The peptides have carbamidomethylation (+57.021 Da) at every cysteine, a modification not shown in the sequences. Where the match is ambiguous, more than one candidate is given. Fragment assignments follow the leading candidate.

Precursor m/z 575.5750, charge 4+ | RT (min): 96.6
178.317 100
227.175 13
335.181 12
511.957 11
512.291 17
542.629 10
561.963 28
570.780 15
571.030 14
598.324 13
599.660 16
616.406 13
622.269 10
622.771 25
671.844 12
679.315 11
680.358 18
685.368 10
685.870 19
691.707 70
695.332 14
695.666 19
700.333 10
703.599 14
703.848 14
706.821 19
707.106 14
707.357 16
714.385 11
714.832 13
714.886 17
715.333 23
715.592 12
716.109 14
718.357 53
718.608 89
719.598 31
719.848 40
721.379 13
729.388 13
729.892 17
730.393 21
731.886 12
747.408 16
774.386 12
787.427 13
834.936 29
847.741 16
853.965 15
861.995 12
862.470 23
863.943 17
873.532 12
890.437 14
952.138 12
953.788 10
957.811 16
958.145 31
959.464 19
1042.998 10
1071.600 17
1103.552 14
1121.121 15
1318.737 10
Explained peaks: nothing assigned
Candidates: no peptide assigned
Precursor neutral mass: 2298.271 Da

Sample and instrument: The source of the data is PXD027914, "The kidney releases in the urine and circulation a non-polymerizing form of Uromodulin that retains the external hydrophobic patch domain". Sample details: organism: Homo sapiens; method: Orbitrap Fusion Lumos, trypsin digest, EThcD. The digest was prepared with trypsin. The experiment used EThcD for fragmentation.